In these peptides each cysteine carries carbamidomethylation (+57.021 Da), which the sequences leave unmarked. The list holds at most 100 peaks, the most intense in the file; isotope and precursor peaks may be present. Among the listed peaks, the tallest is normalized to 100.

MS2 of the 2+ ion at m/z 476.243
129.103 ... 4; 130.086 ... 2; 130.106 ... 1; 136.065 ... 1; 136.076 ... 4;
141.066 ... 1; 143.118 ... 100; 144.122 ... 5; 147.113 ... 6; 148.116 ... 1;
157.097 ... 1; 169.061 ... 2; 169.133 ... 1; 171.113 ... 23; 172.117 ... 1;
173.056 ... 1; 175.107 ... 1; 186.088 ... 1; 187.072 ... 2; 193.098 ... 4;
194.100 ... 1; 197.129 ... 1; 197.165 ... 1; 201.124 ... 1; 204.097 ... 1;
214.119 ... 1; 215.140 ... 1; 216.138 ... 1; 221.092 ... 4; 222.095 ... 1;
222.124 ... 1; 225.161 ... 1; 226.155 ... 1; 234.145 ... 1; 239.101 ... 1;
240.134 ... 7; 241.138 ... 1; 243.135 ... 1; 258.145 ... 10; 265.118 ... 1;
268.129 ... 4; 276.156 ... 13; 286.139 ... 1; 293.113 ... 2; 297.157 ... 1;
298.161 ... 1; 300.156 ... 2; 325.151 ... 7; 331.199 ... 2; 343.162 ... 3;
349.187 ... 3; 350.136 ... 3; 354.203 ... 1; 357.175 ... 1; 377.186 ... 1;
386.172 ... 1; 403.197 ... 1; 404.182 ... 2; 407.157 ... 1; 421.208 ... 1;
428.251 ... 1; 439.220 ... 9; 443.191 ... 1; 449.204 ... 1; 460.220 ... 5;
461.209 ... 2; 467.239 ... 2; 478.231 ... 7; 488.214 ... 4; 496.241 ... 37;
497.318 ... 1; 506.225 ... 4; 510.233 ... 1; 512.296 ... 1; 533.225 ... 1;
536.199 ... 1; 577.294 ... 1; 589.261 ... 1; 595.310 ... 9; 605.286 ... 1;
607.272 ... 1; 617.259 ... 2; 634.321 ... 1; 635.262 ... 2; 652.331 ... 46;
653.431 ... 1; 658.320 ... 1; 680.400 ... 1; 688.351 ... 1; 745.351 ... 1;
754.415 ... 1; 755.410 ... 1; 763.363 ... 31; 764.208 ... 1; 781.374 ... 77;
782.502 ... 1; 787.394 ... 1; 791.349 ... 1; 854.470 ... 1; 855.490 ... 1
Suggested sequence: GIEGVGYEK
Reliability: firm, 99%
Formula: C42H66N10O15 | Theoretical neutral mass: 950.4709 Da | Matched intensity: 87% | Backbone bonds with an ion: 7 of 8 | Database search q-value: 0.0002 | Neutral mass: 950.471 Da
Fragment assignments: y1-H2O+ = 129.103, y1-NH3+ = 130.086, y1-H2O+ isotope = 130.106, Y immonium = 136.076, a2+ = 143.118, a2+ isotope = 144.122, y1+ = 147.113, y1+ isotope = 148.116, internal-GV = 157.097, internal-EG-H2O = 169.061, b2+ = 171.113, b2+ isotope = 172.117, internal-EG = 187.072, internal-GY-CO = 193.098, internal-GY-CO isotope = 194.100, internal-GVG = 214.119, internal-IE-CO = 215.140, internal-GY = 221.092, internal-GY isotope = 222.095, internal-IE = 243.135, y2-H2O+ = 258.145, internal-YE-CO = 265.118, internal-EGV-H2O = 268.129, y2+ = 276.156, internal-EGV = 286.139, internal-YE = 293.113, y5++ = 298.161, b3+ = 300.156, internal-EGVG = 343.162, internal-GYE = 350.136, b4+ = 357.175, internal-GVGY = 377.186, y3-H2O+ = 421.208, y3+ = 439.220, internal-VGYE = 449.204, p-H2O++ = 467.239, y4-H2O+ = 478.231, y4+ = 496.241, y5-H2O+ = 577.294, y5+ = 595.310, y6-H2O+ = 634.321, y6+ = 652.331, b7-H2O+ = 658.320, y7-H2O+ = 763.363, y7+ = 781.374

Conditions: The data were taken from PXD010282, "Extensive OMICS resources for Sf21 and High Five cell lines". The study's record names Spodoptera frugiperda and Trichoplusia ni. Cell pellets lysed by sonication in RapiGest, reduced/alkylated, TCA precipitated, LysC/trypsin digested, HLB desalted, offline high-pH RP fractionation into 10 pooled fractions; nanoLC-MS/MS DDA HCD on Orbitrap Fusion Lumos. The sample: strain: High Five; material: cells; extract: tryptic peptides, high pH reversed-phase prefractionated; method: MaxQuant Andromeda peak list, HCD FTMS. Protein digestion was performed with trypsin. Multiply charged fragments may be listed at their singly charged m/z, since the data were charge-deconvoluted.